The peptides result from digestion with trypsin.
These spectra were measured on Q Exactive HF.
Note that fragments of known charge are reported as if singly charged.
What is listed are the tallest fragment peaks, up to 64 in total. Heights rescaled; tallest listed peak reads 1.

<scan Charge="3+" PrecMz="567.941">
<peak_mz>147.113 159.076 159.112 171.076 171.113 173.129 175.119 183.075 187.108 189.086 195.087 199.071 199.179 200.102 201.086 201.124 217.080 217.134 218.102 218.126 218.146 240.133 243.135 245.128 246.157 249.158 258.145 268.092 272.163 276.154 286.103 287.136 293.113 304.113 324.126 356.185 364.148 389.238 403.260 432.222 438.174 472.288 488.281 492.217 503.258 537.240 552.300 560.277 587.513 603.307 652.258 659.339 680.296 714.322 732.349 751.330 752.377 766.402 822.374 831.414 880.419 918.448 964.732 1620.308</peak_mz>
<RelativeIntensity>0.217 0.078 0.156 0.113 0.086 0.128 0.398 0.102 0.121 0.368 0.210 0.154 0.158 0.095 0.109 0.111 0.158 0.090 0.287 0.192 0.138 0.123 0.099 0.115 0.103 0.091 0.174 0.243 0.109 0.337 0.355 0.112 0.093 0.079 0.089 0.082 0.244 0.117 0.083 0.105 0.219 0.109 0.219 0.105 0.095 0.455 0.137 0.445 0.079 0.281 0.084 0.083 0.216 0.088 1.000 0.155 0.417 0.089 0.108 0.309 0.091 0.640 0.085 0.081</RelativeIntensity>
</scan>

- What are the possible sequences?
  GHENVE(me)AAQAEYIEK (90%)

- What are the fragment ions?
  147.113 y1; 276.154 y2; 389.238 y3; 552.300 y4; 752.377 y6; 195.087 b2; 324.126 b3; 438.174 b4; 537.240 b5; 680.296 b6; 751.330 b7; 822.374 b8; 258.145 y2-H2O; 364.148 int(AEY)

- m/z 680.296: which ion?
  The peak at m/z 680.296 is assigned to b6, which represents the first 6 residues (GHENVE), charge 1+.

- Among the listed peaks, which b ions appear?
  b2, b3, b4, b5, b6, b7 and b8.

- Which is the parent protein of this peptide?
  Propionyl-CoA carboxylase beta chain, mitochondrial (PCCB, P05166), residues 475 to 489.

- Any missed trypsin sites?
  Zero missed sites.